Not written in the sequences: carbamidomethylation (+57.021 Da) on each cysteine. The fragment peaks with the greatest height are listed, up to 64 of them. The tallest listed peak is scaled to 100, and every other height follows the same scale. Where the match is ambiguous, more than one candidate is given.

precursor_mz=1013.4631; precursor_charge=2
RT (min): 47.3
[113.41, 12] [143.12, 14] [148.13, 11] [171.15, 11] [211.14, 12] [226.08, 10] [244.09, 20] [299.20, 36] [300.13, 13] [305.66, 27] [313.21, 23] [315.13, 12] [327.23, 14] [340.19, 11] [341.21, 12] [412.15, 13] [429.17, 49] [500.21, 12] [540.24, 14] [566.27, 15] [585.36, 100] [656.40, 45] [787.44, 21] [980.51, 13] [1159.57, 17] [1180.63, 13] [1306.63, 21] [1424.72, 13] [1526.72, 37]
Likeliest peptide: [Carbamyl]-AANEAGYFNEEMAPIEVK - outside chance, 35%
Precursor neutral mass: 2024.912 Da
Matched peaks:
[113.41, 12][?] [143.12, 14][?] [148.13, 11][?] [171.15, 11][?] [211.14, 12][PI internal] [226.08, 10][NE-H2O internal] [244.09, 20][NE internal] [299.20, 36][?] [300.13, 13][b3] [305.66, 27][?] [313.21, 23][?] [315.13, 12][ANE internal] [327.23, 14][?] [340.19, 11][PIE internal] [341.21, 12][?] [412.15, 13][b4-NH3] [429.17, 49][b4] [500.21, 12][b5] [540.24, 14][?] [566.27, 15][?] [585.36, 100][y5] [656.40, 45][y6] [787.44, 21][y7] [980.51, 13][?] [1159.57, 17][y10] [1180.63, 13][?] [1306.63, 21][y11] [1424.72, 13][?] [1526.72, 37][y13]

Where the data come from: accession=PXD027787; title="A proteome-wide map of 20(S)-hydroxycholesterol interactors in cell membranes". Taxon: Mus musculus. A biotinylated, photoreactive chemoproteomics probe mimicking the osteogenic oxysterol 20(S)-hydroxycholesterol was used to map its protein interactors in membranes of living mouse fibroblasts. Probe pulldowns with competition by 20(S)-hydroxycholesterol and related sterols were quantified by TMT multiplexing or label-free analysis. Sample details: strain: NIH3T3; material: cell lysate; extract: biotinylated 20(S)-hydroxycholesterol probe pulldown. The peptides result from digestion with trypsin. Fragmented using HCD.